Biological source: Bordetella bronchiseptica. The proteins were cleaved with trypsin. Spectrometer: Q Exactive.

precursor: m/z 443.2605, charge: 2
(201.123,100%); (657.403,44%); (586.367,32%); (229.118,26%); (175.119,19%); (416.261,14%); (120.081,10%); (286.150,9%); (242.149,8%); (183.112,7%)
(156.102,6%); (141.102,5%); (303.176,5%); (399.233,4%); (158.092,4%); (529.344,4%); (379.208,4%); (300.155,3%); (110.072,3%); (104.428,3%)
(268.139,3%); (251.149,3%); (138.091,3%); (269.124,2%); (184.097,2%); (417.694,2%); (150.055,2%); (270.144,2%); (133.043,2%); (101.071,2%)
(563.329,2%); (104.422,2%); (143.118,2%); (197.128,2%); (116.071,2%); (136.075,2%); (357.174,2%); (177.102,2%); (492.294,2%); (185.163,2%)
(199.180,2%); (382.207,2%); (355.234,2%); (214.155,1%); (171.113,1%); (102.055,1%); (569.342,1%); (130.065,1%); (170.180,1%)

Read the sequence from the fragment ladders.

Precursor m/z = 443.2605, charge = 2+, neutral mass = 884.506 Da.

y-ion series, C-terminus onward, starting at 19.018 (water plus a proton):
y1 175.119: +156.101 = R
y2 303.176: +128.057 = Q
y3 416.261: +113.085 = L/I
y4 529.344: +113.083 = L/I
y5 586.367: +57.023 = G
y6 657.403: +71.036 = A
What is left from the last y ion to MH+: 228.11 = a gap, perhaps D + L/I, or E + V, or M + P

b ladder (N-terminus first), start = proton (1.007):
b2 229.118: +228.111 = a gap, perhaps D + L/I, or E + V, or M + P
b3 300.155: +71.037 = A
b4 357.174: +57.019 = G

These steps get as far as [228.111 Da]AGLLQR, leaving the gaps open. Each L may be isoleucine.

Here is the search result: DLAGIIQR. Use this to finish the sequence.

DL accounts for the 228.111 gap (calc. 228.111).
Peptide mass: 884.508 Da (calculated).

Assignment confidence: 99%
Annotated peaks:
101.071: Imm-Q
143.118: internal-GI-CO
158.092: y1-NH3
171.113: internal-GI
175.119: y1
201.123: a2
214.155: internal-IQ-CO
229.118: b2
242.149: internal-IQ
286.150: y2-NH3
300.155: b3
303.176: y2
355.234: internal-IIQ
357.174: b4
399.233: y3-NH3
416.261: y3
529.344: y4
569.342: y5-NH3
586.367: y5
657.403: y6